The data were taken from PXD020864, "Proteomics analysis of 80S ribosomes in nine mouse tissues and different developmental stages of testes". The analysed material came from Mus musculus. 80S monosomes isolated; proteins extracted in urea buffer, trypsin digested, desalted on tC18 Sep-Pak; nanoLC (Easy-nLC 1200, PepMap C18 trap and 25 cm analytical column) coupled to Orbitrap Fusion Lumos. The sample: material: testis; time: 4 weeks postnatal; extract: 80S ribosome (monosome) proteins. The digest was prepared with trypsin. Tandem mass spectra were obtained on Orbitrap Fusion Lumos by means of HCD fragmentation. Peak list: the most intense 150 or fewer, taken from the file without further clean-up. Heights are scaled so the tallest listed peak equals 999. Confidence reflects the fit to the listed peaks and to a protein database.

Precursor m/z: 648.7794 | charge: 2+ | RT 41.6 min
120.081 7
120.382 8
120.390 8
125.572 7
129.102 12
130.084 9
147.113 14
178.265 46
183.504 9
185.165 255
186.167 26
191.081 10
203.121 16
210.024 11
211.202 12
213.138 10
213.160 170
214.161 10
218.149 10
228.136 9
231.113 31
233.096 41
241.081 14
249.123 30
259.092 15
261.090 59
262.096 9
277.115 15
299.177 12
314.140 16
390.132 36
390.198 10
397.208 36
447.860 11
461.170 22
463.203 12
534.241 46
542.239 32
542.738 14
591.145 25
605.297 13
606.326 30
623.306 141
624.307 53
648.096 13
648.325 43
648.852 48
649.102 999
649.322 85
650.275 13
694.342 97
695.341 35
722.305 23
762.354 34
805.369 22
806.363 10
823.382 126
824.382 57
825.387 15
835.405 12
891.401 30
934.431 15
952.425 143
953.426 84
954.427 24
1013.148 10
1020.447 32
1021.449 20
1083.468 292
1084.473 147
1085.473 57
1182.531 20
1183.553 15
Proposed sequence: EFEELDAQC[Carbamidomethyl]R (0.90)
Modifications: carbamidomethylation on C9
Molecular formula: C53H81N15O21S
Precursor mass error: -0.7 ppm
Backbone bonds with an ion: 5 of 9
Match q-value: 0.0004
From protein: Tyrosine-protein phosphatase non-receptor type 2 (Ptpn2, Q06180)
Residues: 8-17
Protein's organism: Mus musculus
Neutral mass: 1295.544 Da
Order taken from the database: E1-F2, L5-D6, Q8-R10
Fragment ions: [(534.241, "y4"), (762.354, "y6"), (1020.447, "y8"), (249.123, "a2"), (891.401, "y7"), (1021.449, "y8 isotope"), (277.115, "b2"), (463.203, "y3"), (120.081, "imm(F)")]